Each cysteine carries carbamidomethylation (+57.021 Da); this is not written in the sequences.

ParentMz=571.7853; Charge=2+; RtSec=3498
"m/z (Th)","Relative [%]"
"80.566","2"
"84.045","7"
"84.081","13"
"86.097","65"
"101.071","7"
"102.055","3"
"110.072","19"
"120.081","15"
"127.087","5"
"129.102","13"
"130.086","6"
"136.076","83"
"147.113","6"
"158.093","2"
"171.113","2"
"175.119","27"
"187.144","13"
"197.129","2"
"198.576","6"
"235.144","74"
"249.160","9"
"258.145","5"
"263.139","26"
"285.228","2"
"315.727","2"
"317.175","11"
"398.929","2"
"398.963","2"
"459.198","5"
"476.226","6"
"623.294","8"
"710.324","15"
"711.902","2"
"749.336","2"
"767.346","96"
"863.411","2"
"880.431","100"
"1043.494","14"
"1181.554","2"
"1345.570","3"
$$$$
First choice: VYIGSFWDR
Probability: 0.99
Modified residues: none
Molecular formula: C55H75N13O14
Theoretical neutral mass: 1141.5556 Da
Precursor error: +0.4 ppm
Cleavages seen: 7 of 8
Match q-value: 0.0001
Protein: Eh domain containing/past-1-related (A0A3Q0KGY0)
Protein positions: 250-258
Organism: Schistosoma mansoni
Marked peaks: 880.43: y(7) | 767.35: y(6) | 136.08: Imm-Y | 235.14: a(2) | 86.10: Imm-L/I | 175.12: y(1) | 263.14: b(2) | 120.08: Imm-F | 710.32: y(5) | 1043.49: y(8) | 623.29: y(4) | 476.23: y(3) | 459.20: y(3)-NH3 | 258.15: internal-IGS | 863.41: y(7)-NH3 | 749.34: y(6)-H2O | 171.11: internal-IG | 158.09: y(1)-NH3

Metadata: The biological source of the sample is Schistosoma mansoni. Sample conditions: material: esophageal fragment; time: adult, 45 days after mouse infection. Enzyme used for proteolysis: trypsin.